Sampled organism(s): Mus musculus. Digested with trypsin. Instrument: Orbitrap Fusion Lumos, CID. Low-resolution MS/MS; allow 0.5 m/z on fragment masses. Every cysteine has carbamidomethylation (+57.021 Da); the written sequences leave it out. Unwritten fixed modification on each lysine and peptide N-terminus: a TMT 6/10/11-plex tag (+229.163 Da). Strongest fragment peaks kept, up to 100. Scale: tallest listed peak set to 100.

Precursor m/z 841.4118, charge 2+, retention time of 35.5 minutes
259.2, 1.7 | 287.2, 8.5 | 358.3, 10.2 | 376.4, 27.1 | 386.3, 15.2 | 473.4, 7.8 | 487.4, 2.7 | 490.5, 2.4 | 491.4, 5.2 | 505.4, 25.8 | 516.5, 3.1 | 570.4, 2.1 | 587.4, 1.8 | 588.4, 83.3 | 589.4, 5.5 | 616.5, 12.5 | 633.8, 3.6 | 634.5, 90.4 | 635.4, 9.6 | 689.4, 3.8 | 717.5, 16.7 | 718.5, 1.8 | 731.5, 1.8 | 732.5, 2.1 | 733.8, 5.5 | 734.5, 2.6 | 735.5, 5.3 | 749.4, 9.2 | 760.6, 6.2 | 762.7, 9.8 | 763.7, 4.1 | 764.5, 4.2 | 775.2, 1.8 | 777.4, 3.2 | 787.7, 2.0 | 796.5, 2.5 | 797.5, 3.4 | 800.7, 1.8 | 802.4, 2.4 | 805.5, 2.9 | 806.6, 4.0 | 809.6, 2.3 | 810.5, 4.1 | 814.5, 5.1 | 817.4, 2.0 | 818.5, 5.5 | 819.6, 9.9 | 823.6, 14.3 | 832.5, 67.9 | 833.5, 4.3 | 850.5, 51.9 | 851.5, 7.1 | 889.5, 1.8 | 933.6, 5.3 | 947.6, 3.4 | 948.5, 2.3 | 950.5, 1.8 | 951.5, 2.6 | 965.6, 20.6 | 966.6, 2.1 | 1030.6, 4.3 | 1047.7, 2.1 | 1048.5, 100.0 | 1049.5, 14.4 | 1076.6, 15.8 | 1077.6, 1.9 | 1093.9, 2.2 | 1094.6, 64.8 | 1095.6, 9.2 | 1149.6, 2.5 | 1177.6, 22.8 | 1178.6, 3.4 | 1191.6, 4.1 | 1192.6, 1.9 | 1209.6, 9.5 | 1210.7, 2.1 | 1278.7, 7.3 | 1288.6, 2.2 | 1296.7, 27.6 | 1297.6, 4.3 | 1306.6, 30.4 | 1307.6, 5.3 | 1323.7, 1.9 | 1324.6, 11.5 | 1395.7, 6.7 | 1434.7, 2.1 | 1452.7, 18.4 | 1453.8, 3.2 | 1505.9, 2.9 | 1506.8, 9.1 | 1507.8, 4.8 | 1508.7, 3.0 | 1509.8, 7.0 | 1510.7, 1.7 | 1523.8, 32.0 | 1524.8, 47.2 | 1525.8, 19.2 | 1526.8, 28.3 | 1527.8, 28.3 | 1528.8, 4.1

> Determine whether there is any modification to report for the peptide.
The answer is no.

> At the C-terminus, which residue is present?
Residue: lysine (K).

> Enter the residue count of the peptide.
Peptide length = 11 residues.

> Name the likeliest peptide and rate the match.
{"GVSDEDTDEEK": 0.99}

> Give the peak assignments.
y1 (376.4) | y2 (505.4) | y3 (634.5) | y4 (749.4) | y5 (850.5) | y6 (965.6) | y7 (1094.6) | y8 (1209.6) | y9 (1296.7) | y10 (1395.7) | b1 (287.2) | b2 (386.3) | b3 (473.4) | b4 (588.4) | b5 (717.5) | b7 (933.6) | b8 (1048.5) | b9 (1177.6) | b10 (1306.6) | y2-H2O (487.4) | y3-H2O (616.5) | y4-NH3 (732.5) | y6-H2O (947.6) | y7-H2O (1076.6) | y8-H2O (1191.6) | b4-H2O (570.4) | b6-H2O (814.5) | b8-H2O (1030.6) | b10-H2O (1288.6) | a9 (1149.6) | a2 or y1-H2O (358.3) | b4+i (589.4) | y3+i (635.4) | b5+i (718.5) | y5+i (851.5) | y6+i (966.6) | b8+i (1049.5) | y7+i (1095.6) | b9+i (1178.6) | y8+i (1210.7) | y9+i (1297.6) | b10+i (1307.6)

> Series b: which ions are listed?
b1, b2, b3, b4, b5, b7, b8, b9 and b10.